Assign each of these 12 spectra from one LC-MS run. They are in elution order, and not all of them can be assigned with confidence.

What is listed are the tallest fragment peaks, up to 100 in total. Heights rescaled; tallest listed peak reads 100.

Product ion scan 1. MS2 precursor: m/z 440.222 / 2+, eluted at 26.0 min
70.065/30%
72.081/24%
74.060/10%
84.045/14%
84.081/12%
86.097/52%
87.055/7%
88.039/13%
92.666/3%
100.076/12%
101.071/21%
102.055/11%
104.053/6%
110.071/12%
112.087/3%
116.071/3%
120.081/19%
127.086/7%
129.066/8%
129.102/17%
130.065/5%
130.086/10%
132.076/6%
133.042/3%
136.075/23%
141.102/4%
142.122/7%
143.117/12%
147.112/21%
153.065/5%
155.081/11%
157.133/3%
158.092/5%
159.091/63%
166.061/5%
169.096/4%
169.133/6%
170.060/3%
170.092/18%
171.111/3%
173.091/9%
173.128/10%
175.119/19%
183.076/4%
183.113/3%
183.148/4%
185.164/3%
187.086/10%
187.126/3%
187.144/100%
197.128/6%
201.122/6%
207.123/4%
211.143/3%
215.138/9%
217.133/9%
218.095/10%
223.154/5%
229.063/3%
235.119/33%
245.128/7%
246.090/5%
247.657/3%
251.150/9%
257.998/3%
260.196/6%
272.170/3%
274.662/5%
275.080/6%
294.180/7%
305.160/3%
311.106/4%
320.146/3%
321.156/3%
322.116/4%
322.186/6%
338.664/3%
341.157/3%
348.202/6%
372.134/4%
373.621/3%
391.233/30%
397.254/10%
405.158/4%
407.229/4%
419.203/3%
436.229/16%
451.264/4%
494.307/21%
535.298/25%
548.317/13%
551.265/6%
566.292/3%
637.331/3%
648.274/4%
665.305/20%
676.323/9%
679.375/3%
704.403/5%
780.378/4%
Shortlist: {"TINC(cam)PFK": "highly likely"}
Mods: carbamidomethylation on C4
Specificity: one end was not made by the enzyme
Peak annotations: 70.065 [imm P]; 74.060 [a1]; 84.081 [imm K-NH3]; 86.097 [imm L/I]; 87.055 [imm N]; 120.081 [imm F]; 129.102 [y1-H2O]; 130.086 [y1-NH3]; 133.042 [imm C(cam)]; 147.112 [y1]; 187.144 [a2]; 197.128 [b2-H2O]; 215.138 [b2]; 294.180 [y2]; 372.134 [int NC(cam)P]; 391.233 [y3]; 405.158 [int C(cam)PF]; 551.265 [y4]; 648.274 [y5-NH3]; 665.305 [y5]

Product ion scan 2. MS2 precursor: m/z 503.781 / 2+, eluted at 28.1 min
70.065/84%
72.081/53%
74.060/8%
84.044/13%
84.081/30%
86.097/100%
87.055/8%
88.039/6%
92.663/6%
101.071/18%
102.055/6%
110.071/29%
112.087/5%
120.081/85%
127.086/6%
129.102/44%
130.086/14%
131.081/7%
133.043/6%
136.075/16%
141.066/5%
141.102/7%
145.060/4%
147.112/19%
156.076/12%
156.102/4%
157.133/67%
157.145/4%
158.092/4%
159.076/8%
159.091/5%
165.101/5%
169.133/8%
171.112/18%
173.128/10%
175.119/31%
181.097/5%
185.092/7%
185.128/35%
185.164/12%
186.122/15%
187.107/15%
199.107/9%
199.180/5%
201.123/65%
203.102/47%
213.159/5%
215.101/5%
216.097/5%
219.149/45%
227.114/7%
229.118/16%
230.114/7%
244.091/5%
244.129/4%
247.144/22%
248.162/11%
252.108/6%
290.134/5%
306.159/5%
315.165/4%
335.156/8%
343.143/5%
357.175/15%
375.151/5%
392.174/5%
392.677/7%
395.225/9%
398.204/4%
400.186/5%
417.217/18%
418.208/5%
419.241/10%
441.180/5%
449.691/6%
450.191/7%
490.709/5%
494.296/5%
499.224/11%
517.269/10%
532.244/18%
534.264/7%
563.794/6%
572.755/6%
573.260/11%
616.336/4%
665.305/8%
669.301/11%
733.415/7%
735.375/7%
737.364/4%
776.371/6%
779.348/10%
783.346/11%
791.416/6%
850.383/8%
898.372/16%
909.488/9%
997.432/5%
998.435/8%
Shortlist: {"PTNSIVFTK": "highly likely"}
Mods: none
Peak annotations: 70.065 [imm P]; 72.081 [imm V]; 74.060 [imm T]; 84.081 [imm K-NH3]; 86.097 [imm L/I]; 87.055 [imm N]; 120.081 [imm F]; 129.102 [y1-H2O]; 130.086 [y1-NH3]; 147.112 [y1]; 171.112 [a2]; 181.097 [b2-H2O]; 199.107 [b2]; 248.162 [y2]; 315.165 [int NSI]; 395.225 [y3]; 400.186 [b4]; 494.296 [y4]; 791.416 [y7-NH3]; 909.488 [y8]

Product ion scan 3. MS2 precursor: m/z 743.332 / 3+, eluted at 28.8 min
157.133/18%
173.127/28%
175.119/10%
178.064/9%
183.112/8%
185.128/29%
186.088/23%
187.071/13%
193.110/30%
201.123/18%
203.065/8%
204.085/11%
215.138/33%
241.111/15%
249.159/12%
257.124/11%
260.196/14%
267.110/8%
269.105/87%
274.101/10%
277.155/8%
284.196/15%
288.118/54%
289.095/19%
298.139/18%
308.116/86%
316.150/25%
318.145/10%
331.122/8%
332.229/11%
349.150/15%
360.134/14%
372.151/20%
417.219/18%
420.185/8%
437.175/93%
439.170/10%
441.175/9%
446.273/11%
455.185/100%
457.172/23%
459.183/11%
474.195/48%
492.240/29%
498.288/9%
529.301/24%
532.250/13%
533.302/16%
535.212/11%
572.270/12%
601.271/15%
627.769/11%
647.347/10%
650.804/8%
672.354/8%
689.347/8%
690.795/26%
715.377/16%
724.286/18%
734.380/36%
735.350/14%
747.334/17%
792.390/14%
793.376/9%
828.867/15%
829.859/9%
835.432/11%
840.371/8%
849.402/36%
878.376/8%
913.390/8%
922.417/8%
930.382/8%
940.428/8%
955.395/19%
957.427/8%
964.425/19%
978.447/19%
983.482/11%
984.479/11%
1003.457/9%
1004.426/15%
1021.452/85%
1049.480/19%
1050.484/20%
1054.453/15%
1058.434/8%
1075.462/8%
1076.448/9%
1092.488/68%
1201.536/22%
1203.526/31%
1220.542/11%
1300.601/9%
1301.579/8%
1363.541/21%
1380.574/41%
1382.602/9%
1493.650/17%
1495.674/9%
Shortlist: {"LSDAGQYLC(cam)QAGDDSNSNK(cam)K": "more likely than not", "LSDAGQYLC(cam)QAGDDSNSNKK(cam)": "less likely"}
Peak annotations (first sequence): 173.127 [a2]; 183.112 [b2-H2O]; 201.123 [b2]; 257.124 [int AGQ]; 274.101 [int SDA]; 298.139 [b3-H2O]; 316.150 [b3]; 331.122 [int SDAG]; 332.229 [y2]; 349.150 [int GQY]; 360.134 [int C(cam)QA]; 372.151 [int DAGQ]; 420.185 [int AGQY]; 446.273 [y3]; 533.302 [y4]; 572.270 [b6]; 647.347 [y5]; 690.795 [y12^2]; 734.380 [y6]; 747.334 [y13^2]; 828.867 [y14^2]; 849.402 [y7]; 964.425 [y8]; 1004.426 [y9-NH3]; 1021.452 [y9]; 1075.462 [y10-NH3]; 1092.488 [y10]; 1203.526 [y11-NH3]; 1220.542 [y11]; 1363.541 [y12-NH3]; 1380.574 [y12]; 1493.650 [y13]

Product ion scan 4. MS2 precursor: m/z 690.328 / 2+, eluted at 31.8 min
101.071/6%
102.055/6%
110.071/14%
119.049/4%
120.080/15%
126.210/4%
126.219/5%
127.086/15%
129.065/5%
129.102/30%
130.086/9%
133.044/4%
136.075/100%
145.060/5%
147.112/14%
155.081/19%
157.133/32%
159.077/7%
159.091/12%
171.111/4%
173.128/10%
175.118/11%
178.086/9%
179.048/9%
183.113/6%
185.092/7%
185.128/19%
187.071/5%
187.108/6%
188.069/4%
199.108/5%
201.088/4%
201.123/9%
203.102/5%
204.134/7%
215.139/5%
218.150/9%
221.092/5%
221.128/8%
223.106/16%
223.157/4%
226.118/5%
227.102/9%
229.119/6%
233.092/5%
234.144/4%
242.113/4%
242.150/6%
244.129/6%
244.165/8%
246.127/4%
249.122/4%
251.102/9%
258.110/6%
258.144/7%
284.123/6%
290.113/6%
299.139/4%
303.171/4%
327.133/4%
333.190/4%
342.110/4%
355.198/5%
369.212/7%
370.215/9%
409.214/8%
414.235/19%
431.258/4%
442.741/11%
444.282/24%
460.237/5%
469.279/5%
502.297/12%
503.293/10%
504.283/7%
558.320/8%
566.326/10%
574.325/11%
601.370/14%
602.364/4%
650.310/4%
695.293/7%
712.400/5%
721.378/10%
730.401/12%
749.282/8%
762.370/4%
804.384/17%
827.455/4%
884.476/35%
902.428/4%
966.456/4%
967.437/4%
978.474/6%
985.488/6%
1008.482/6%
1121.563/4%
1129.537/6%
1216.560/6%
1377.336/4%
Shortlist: {"YSGSTYYNPSLK": "highly likely"}
Mods: none
Specificity: one end was not made by the enzyme
Peak annotations: 129.102 [y1-H2O]; 130.086 [y1-NH3]; 136.075 [imm Y]; 147.112 [y1]; 223.106 [a2]; 233.092 [b2-H2O]; 251.102 [b2]; 290.113 [b3-H2O]; 444.282 [y4]; 558.320 [y5]; 721.378 [y6]; 985.488 [y8]; 1129.537 [y10]; 1216.560 [y11]

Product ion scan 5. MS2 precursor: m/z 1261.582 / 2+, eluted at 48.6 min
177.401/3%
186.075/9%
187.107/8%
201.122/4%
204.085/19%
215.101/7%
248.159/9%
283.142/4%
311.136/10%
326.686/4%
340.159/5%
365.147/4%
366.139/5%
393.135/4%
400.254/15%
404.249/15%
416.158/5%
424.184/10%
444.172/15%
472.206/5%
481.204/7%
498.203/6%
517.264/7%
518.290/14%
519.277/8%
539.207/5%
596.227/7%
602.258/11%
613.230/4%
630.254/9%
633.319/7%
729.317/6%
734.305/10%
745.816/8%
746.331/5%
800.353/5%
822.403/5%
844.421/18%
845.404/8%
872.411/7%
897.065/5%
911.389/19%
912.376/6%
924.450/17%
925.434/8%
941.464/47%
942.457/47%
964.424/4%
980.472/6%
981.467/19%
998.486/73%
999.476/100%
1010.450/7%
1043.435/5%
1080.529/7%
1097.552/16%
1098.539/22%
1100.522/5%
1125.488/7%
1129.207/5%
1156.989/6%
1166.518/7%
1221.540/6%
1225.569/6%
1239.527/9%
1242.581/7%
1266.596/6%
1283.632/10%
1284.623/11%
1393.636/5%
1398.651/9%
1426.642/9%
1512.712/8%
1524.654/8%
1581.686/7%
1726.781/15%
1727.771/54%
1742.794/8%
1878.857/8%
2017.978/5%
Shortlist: {"YFENGK(cam)DVNDWVGPPNDNGVTK": "more likely than not", "YFE(cam)NGKDVNDWVGPPNDNGVTK": "less likely"}
Peak annotations (first sequence): 248.159 [y2]; 283.142 [a2]; 311.136 [b2]; 404.249 [y4]; 416.158 [int NDW]; 424.184 [int PPND]; 444.172 [int DVND]; 518.290 [y5]; 633.319 [y6]; 844.421 [y8]; 911.389 [b7]; 924.450 [y9-NH3]; 941.464 [y9]; 980.472 [y10-H2O]; 981.467 [y10-NH3]; 998.486 [y10]; 1010.450 [b8]; 1080.529 [y11-NH3]; 1097.552 [y11]; 1239.527 [b10]; 1266.596 [y12-NH3]; 1283.632 [y12]; 1398.651 [y13]; 1512.712 [y14]; 1524.654 [b12]; 1581.686 [b13]; 1726.781 [y16]

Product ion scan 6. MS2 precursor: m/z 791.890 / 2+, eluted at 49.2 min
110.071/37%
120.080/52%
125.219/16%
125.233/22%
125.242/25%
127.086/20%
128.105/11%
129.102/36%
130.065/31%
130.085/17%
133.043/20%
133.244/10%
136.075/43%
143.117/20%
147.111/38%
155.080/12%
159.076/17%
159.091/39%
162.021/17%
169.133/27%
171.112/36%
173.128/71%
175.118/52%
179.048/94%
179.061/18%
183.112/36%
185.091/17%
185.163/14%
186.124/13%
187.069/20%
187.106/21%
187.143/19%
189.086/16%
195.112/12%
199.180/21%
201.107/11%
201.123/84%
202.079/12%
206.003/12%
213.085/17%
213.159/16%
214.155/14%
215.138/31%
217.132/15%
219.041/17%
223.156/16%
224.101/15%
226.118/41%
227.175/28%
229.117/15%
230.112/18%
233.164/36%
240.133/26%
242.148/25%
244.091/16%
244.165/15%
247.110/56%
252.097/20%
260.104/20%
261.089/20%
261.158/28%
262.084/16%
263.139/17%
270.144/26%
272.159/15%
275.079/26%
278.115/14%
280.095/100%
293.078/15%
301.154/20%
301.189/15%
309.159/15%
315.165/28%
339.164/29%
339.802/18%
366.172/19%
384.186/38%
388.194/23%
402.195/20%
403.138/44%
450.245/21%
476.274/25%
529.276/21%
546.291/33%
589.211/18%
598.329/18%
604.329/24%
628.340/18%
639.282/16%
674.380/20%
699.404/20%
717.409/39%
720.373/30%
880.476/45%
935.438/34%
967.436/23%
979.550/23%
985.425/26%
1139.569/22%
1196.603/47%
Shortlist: {"VTGEGC(cam)VYLQTS(fo)LK": "about even", "VTGEGC(cam)VYLQT(fo)SLK": "less likely"}
Peak annotations (first sequence): 129.102 [y1-H2O]; 130.085 [y1-NH3]; 133.043 [imm C(cam)]; 136.075 [imm Y]; 147.111 [y1]; 173.128 [a2]; 183.112 [b2-H2O]; 201.123 [b2]; 240.133 [b3-H2O]; 244.091 [int GEG]; 476.274 [y4]; 604.329 [y5]; 699.404 [y6-H2O]; 717.409 [y6]; 880.476 [y7]; 979.550 [y8]; 1139.569 [y9]; 1196.603 [y10]

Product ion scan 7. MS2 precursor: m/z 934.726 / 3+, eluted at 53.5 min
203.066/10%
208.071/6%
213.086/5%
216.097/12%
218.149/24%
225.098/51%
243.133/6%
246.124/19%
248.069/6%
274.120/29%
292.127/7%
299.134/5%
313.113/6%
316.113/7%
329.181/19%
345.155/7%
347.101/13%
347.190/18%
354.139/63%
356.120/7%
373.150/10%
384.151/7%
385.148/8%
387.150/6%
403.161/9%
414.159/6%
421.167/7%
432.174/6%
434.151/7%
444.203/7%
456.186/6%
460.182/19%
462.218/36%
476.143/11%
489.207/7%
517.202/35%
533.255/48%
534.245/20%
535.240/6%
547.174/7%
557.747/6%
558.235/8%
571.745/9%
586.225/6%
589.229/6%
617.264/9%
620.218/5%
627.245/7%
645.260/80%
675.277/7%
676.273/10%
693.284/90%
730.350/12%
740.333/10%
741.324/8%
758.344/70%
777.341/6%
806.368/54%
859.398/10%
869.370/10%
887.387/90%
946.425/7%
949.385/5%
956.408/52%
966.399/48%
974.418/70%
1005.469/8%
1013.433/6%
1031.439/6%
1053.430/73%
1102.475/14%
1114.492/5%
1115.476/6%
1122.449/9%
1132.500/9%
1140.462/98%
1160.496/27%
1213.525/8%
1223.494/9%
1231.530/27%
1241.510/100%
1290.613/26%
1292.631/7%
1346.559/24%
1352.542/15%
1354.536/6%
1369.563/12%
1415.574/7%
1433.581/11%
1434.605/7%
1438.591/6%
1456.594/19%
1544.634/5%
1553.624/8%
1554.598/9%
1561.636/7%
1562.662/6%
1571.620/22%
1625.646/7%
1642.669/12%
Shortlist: not identified

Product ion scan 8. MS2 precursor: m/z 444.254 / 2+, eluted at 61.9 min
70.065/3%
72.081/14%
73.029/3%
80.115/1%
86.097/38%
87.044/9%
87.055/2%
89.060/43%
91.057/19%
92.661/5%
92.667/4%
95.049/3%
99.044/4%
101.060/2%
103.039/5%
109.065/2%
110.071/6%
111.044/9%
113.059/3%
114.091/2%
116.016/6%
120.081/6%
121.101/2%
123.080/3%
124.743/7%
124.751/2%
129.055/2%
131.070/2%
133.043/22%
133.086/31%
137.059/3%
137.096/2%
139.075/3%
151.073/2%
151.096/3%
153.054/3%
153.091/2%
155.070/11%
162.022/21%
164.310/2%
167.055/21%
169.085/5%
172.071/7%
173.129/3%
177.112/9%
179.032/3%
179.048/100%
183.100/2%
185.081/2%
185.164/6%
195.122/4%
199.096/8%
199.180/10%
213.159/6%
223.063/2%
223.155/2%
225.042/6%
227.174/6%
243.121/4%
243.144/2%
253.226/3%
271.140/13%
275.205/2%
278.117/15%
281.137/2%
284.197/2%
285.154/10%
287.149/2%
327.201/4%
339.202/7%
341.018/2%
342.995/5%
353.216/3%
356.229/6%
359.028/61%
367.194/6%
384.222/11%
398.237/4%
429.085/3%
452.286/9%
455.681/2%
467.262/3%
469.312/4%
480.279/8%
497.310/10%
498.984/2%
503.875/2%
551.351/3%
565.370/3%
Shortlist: {"LLGNVLVC(cam)": "almost certain"}
Mods: carbamidomethylation on C8
Specificity: one end was not made by the enzyme
Peak annotations: 72.081 [imm V]; 86.097 [imm L/I]; 87.055 [imm N]; 133.043 [imm C(cam)]; 179.048 [y1]; 199.180 [a2]; 227.174 [b2]; 271.140 [int GNV]; 278.117 [y2]; 284.197 [b3]; 285.154 [int LGN]; 327.201 [int NVL]; 384.222 [int LGNV]; 398.237 [b4]; 469.312 [a5]; 480.279 [b5-NH3]; 497.310 [b5]

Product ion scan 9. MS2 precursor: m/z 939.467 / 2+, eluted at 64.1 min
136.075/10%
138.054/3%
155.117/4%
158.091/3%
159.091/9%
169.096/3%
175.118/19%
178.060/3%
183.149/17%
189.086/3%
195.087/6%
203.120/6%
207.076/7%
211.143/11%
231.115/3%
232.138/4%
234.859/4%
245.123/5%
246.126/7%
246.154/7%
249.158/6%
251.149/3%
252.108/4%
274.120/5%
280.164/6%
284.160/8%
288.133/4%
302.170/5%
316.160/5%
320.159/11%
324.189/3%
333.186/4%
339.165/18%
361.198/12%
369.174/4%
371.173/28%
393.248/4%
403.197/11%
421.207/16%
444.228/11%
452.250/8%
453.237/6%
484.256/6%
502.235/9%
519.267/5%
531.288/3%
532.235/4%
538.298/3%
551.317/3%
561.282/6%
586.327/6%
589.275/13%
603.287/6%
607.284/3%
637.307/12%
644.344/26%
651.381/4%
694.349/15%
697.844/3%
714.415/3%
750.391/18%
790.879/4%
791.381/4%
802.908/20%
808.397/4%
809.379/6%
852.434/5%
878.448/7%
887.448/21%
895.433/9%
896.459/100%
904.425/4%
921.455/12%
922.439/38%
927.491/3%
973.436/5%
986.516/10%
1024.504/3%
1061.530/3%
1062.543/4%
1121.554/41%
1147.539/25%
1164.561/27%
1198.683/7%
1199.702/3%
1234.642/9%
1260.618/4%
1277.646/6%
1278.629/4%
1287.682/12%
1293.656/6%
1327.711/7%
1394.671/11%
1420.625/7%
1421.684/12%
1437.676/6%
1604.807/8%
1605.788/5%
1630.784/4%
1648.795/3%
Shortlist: {"(carb)-VMPIC(cam)LPSKDYAEVGR": "highly likely"}
Mods: carbamylation on the N-terminus and carbamidomethylation on C5
Peak annotations: 136.075 [imm Y]; 158.091 [y1-NH3]; 175.118 [y1]; 232.138 [y2]; 246.126 [a2]; 274.120 [b2]; 371.173 [b3]; 484.256 [b4]; 531.288 [y5]; 561.282 [y10^2]; 694.349 [y6]; 697.844 [y12^2]; 802.908 [y14^2]; 809.379 [y7]; 1024.504 [y9]; 1121.554 [y10]; 1234.642 [y11]; 1394.671 [y12]; 1604.807 [y14]

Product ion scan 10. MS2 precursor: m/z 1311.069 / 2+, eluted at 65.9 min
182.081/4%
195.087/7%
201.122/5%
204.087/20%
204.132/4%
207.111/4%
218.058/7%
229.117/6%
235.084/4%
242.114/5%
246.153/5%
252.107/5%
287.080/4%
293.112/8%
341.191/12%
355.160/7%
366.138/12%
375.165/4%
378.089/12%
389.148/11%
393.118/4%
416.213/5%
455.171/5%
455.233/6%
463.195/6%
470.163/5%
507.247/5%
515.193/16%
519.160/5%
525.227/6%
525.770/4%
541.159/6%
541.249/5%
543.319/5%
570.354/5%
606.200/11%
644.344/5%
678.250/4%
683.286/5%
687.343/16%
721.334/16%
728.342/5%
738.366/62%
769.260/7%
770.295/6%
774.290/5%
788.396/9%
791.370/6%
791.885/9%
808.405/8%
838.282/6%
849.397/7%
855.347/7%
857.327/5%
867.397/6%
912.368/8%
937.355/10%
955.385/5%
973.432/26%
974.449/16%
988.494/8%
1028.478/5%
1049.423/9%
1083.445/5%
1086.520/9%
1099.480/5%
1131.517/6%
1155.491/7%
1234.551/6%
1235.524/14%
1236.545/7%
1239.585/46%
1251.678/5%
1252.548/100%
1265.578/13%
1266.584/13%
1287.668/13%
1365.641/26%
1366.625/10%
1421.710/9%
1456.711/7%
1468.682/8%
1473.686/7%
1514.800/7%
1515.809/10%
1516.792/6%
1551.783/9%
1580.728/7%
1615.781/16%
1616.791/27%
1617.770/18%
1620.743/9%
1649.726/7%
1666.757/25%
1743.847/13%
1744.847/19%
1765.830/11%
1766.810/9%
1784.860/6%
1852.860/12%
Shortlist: {"DLC(cam)GC(cam)YSVSS(fo)VLPGC(cam)AEPWNHGK": "about even", "DLC(cam)GC(cam)YSVS(fo)SVLPGC(cam)AEPWNHGK": "about even"}
Peak annotations (first sequence): 201.122 [a2]; 204.132 [y2]; 229.117 [b2]; 341.191 [y3]; 378.089 [int C(cam)GC(cam)]; 389.148 [b3]; 455.233 [y4]; 515.193 [int PGC(cam)AE]; 606.200 [b5]; 721.334 [y6-NH3]; 738.366 [y6]; 769.260 [b6]; 838.282 [b7-H2O]; 849.397 [y7-H2O]; 867.397 [y7]; 937.355 [b8-H2O]; 1155.491 [y10]; 1234.551 [y11-H2O]; 1235.524 [y11-NH3]; 1252.548 [y11]; 1365.641 [y12]; 1649.726 [y15-NH3]; 1666.757 [y15]; 1765.830 [y16]; 1852.860 [y17]

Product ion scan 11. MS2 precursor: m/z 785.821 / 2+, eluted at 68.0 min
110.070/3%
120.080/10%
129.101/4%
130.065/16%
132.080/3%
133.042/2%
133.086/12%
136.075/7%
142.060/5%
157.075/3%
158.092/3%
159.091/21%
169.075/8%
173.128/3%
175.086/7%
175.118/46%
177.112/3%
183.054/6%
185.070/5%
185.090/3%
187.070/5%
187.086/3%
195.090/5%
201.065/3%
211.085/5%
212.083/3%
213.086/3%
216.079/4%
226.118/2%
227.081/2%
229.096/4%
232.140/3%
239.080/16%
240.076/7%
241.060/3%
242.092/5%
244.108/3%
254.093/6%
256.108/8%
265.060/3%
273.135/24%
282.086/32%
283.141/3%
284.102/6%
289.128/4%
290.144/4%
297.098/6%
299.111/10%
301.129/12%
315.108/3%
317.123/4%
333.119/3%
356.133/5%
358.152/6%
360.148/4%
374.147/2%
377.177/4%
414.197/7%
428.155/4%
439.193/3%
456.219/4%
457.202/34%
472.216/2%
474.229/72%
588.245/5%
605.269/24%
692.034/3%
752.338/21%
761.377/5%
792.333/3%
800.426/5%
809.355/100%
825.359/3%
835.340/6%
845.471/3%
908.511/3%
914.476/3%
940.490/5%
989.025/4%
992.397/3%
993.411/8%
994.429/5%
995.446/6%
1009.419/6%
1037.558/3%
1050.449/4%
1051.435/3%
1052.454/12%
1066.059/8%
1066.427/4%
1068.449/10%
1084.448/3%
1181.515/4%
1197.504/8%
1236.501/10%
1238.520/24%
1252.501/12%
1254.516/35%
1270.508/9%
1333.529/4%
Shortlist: {"NW(ox)GEGW(ox)GFMPSDR": "more likely than not"}
Peak annotations: 120.080 [imm F]; 158.092 [y1-NH3]; 159.091 [imm W]; 175.118 [y1]; 185.090 [int PS]; 187.070 [int GE]; 289.128 [a2]; 290.144 [y2]; 299.111 [b2-H2O]; 317.123 [b2]; 356.133 [b3-H2O]; 360.148 [y3-NH3]; 374.147 [b3]; 377.177 [y3]; 456.219 [y4-H2O]; 457.202 [y4-NH3]; 474.229 [y4]; 588.245 [y5-NH3]; 605.269 [y5]; 752.338 [y6]; 792.333 [y7-NH3]; 809.355 [y7]; 993.411 [y8-H2O]; 1050.449 [y9-H2O]; 1051.435 [y9-NH3]; 1068.449 [y9]; 1197.504 [y10]; 1236.501 [y11-H2O]; 1254.516 [y11]

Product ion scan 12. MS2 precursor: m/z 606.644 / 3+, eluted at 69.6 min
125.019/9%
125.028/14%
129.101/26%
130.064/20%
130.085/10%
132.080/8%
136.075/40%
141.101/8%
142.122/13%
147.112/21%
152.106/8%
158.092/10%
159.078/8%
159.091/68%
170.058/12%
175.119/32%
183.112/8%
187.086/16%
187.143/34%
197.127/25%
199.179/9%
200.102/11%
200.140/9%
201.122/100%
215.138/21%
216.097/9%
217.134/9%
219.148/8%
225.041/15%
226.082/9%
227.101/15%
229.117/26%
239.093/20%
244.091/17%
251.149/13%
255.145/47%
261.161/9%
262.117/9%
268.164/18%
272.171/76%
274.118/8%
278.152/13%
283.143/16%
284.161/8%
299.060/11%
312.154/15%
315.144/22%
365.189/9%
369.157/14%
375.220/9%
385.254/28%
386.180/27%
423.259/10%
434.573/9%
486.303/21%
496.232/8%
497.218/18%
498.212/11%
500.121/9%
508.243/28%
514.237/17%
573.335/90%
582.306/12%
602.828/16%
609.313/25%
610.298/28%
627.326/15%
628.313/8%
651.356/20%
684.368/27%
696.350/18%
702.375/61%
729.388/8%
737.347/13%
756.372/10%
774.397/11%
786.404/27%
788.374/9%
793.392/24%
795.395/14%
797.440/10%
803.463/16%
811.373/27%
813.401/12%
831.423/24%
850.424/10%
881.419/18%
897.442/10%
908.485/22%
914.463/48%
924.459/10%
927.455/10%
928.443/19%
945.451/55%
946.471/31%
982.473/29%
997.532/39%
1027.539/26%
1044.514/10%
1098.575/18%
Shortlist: {"QAWQLFVNEESTIPR": "almost certain"}
Mods: none
Specificity: one end was not made by the enzyme
Peak annotations: 158.092 [y1-NH3]; 159.091 [imm W]; 175.119 [y1]; 200.102 [b2]; 255.145 [y2-NH3]; 272.171 [y2]; 369.157 [b3-NH3]; 385.254 [y3]; 386.180 [b3]; 486.303 [y4]; 496.232 [b4-H2O]; 497.218 [b4-NH3]; 514.237 [b4]; 573.335 [y5]; 609.313 [b5-H2O]; 610.298 [b5-NH3]; 627.326 [b5]; 684.368 [y6-H2O]; 702.375 [y6]; 756.372 [b6-H2O]; 774.397 [b6]; 813.401 [y7-H2O]; 831.423 [y7]; 927.455 [y8-H2O]; 928.443 [y8-NH3]; 945.451 [y8]; 1044.514 [y9]

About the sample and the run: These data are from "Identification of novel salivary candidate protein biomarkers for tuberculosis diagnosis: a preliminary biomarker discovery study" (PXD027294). Sample origin: Homo sapiens. Salivary proteins methanol/chloroform precipitated, FASP trypsin digestion, C18 desalting; nanoLC C18 (60 min 6-40% acetonitrile gradient) on Q Exactive Orbitrap, top-10 data-dependent acquisition, positive mode. The sample: material: saliva. Proteins were proteolysed with trypsin. The mass spectrometer used was Q Exactive, with HCD as the fragmentation method.